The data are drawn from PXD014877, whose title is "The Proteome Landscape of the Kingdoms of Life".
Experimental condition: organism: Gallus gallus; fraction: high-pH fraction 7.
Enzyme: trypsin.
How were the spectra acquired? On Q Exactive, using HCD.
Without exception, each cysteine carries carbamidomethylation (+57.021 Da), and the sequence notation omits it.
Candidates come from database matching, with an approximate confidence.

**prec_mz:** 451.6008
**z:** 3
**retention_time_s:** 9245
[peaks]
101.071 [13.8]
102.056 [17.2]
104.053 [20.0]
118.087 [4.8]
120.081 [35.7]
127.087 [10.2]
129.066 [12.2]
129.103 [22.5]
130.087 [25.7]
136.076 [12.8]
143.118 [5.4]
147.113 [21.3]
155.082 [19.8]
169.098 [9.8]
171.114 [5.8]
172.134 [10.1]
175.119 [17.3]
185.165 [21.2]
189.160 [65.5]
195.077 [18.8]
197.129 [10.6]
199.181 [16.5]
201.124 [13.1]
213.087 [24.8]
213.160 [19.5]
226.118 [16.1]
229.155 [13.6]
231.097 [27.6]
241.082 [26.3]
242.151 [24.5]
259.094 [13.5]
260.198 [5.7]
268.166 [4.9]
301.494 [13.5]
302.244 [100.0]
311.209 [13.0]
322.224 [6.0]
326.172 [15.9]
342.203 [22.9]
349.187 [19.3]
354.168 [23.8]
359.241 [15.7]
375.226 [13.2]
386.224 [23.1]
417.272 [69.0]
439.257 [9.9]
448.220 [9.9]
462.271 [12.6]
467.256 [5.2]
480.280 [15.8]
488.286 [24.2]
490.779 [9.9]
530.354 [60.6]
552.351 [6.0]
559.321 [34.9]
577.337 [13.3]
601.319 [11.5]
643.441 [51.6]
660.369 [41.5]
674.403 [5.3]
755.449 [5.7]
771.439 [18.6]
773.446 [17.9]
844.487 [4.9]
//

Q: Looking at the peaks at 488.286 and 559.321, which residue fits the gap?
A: The gap comes to 71.035. The residue that fits is alanine (A), residue mass 71.037.

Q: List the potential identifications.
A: GALLGPALTAELAR - 0.99

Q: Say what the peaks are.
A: a(2) (101.071) | imm. E (102.056) | b(2) (129.066) | y(1) (175.119) | b(3) (242.151) | y(3) (359.241) | y(9)-H2O^2 (462.271) | y(4) (488.286) | y(10)-H2O^2 (490.779) | y(5) (559.321) | y(6) (660.369) | y(7)-H2O (755.449) | y(7) (773.446) | y(8) (844.487)

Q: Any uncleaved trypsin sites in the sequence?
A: Count: 0.